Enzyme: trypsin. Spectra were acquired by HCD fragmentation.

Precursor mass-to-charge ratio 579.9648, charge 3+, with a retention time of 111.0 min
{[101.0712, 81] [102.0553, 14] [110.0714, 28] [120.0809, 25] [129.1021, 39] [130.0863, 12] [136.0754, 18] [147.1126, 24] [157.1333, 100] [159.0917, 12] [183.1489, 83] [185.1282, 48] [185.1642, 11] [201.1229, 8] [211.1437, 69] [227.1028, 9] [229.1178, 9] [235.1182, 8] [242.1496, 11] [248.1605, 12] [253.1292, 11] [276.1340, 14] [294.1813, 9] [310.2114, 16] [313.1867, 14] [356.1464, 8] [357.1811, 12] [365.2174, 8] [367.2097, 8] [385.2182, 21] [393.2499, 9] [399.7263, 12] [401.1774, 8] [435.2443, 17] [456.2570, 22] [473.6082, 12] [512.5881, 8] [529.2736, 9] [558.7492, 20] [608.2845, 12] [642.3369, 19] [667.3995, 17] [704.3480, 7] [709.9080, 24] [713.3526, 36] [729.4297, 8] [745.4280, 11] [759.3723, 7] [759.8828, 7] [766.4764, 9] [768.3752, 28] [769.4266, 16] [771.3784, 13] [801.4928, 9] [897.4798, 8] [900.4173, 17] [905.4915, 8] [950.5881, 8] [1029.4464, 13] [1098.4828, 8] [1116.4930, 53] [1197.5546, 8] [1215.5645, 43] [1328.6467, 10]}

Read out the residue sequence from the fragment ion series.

Charge 3+ and m/z 579.9648 put the neutral mass of the precursor at 1736.873 Da.

y ladder, starting at 19.018 for water plus a proton, read from the C-terminus:
y1 147.1126: +128.0948 = K
y2 248.1605: +101.0479 = T
y3 385.2182: +137.0577 = H
y4 456.2570: +71.0388 = A
y5 642.3369: +186.0799 = W
y6 771.3784: +129.0415 = E
y7 900.4173: +129.0389 = E
y9 1116.4930: +216.0757 = tentatively D + T, or E + S, order unknown
y10 1215.5645: +99.0715 = V
y11 1328.6467: +113.0822 = L/I
Remainder from the last y ion to MH+: 409.23 = a gap, not read here

b ladder from the N-terminus, baseline proton = 1.007:
b2 185.1282: +184.1209 = tentatively A + L/I, order unknown
b3 313.1867: +128.0585 = Q

Joining the ladders at b 313.1867 and y 1328.6467: 97.05 = P

Together the steps give <gap 184.1209>QPLV<gap 216.0757>EEWAHTK, with each open stretch written as its mass. Read L as L or I.

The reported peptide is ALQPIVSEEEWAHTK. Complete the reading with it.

- AL: calculated 184.121, observed 184.1209
- SE: calculated 216.075, observed 216.0757
Its calculated mass is 1736.873 Da, and the precursor gives 1736.873.

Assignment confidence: 99%
Fragment assignments: 157.1333: a2 | 183.1489: int PI-CO | 101.0712: imm Q | 211.1437: int PI | 1116.4930: y9 | 185.1282: b2 | 1215.5645: y10 | 129.1021: y1-H2O | 713.3526: y12++ | 768.3752: y13-H2O++ | 110.0714: imm H | 147.1126: y1 | 456.2570: y4 | 385.2182: y3 | 558.7492: y9++ | 642.3369: y5 | 900.4173: y7 | 310.2114: int PIV | 102.0553: imm E | 313.1867: b3 | 771.3784: y6 | 248.1605: y2 | 130.0863: y1-NH3 | 608.2845: y10++ | 159.0917: imm W | 242.1496: int LQ | 1328.6467: y11 | 367.2097: y3-H2O | 1197.5546: y10-H2O | 1098.4828: y9-H2O | 704.3480: y12-H2O++